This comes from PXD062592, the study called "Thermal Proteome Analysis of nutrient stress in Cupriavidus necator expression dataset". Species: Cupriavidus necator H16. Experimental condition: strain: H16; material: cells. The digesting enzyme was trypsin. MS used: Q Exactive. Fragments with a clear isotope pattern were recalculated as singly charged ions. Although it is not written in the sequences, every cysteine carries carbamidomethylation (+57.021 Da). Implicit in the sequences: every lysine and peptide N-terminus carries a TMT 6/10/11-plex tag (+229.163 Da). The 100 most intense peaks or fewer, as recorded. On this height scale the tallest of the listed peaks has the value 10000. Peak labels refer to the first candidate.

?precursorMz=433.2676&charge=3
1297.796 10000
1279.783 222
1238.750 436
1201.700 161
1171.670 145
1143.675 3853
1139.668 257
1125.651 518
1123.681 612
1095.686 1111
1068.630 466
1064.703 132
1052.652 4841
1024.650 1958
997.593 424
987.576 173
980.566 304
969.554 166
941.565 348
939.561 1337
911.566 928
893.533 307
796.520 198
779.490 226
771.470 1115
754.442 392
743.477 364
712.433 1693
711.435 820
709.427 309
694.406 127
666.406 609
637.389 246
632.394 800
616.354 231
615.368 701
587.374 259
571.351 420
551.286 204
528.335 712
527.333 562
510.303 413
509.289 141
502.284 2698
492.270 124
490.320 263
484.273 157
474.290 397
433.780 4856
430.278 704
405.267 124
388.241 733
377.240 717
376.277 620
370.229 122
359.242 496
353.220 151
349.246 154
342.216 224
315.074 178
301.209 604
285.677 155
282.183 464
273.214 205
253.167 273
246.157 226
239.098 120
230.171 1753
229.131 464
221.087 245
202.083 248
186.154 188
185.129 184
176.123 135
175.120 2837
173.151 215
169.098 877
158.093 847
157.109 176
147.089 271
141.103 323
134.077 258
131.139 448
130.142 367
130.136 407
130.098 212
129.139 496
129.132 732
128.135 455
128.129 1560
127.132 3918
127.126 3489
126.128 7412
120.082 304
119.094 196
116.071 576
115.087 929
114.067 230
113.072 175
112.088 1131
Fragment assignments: 175.120 [y1+ +R]; 246.157 [y2+ +A]; 359.242 [y3+ +L]; 430.278 [y4+ +A]; 527.333 [y5+ +P]; 796.520 [y7+ +LR]; 997.593 [y9+ +SN]; 301.209 [b1+ +A]; 388.241 [b2+ +S]; 502.284 [b3+ +N]; 615.368 [b4+ +L]; 771.470 [b5+ +R]; 939.561 [b7+ +PA]; 1052.652 [b8+ +L]; 1123.681 [b9+ +A]; 157.109 [y1-H2O+]; 158.093 [y1-NH3+]; 229.131 [y2-NH3+]; 510.303 [y5-NH3+]; 666.406 [y6-NH3+]; 779.490 [y7-NH3+]; 893.533 [y8-NH3+]; 980.566 [y9-NH3+]; 370.229 [b2-H2O+]; 484.273 [b3-H2O+]; 754.442 [b5-NH3+]; 273.214 [a1+]; 474.290 [a3+]; 587.374 [a4+]; 743.477 [a5+]; 911.566 [a7+]; 1024.650 [a8+]; 1095.686 [a9+]; 1297.796 [parent+]; 282.183 [int. PAL]; 353.220 [int. PALA]; 112.088 [immonium R-NH3]; 230.171 [cleaved tag]; 126.128 [reporter ion]; 127.126 [reporter ion]; 127.132 [reporter ion]; 128.129 [reporter ion]; 128.135 [reporter ion]; 129.132 [reporter ion]; 129.139 [reporter ion]; 130.136 [reporter ion]; 130.142 [reporter ion]; 131.139 [reporter ion]; 176.123 [y1+ M+1]
Putative peptide: ASNLRPALAR (prob. 99%)
PTMs: only the fixed ones | Chemical formula: C53[13C]4H101N18[15N]O15 | Precursor error: -1.5 ppm | Cleavages seen: 9 of 9 | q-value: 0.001 | Species: Cupriavidus necator | Precursor neutral mass: 1296.781 Da